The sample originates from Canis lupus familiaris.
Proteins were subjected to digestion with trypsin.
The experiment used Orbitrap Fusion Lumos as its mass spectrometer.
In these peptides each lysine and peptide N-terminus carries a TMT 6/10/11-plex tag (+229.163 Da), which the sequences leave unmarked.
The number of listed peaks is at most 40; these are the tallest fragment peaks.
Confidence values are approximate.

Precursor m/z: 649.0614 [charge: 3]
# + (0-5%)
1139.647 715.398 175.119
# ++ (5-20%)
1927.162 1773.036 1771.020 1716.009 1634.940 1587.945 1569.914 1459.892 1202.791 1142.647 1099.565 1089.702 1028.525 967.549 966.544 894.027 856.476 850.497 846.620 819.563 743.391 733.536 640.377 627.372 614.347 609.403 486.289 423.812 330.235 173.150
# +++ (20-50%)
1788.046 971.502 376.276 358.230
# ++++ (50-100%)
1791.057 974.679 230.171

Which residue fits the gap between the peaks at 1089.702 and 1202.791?
The two peaks differ by 113.089; this matches leucine or isoleucine (L/I), residue mass 113.084.

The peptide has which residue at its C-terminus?
That is lysine (K).

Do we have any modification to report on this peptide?
No.

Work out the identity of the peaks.
974.679 is y5, 230.171 is cleaved tag, 971.502 is b6, 376.276 is y1, 358.230 is b1, 743.391 is b4, 1202.791 is y7, 486.289 is b2, 1089.702 is y6, 1587.945 is y10, 330.235 is a1, 1569.914 is b10, 614.347 is b3, 733.536 is y2, 1028.525 is b7, 846.620 is y3, 1459.892 is y9, 856.476 is b5, 1099.565 is b8, 423.812 is y3^2+, 715.398 is a4

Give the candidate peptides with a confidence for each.
QQQELDGALKK - 0.99

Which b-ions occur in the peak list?
b1, b2, b3, b4, b5, b6, b7, b8 and b10.

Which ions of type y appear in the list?
y1, y2, y3, y5, y6, y7, y9 and y10.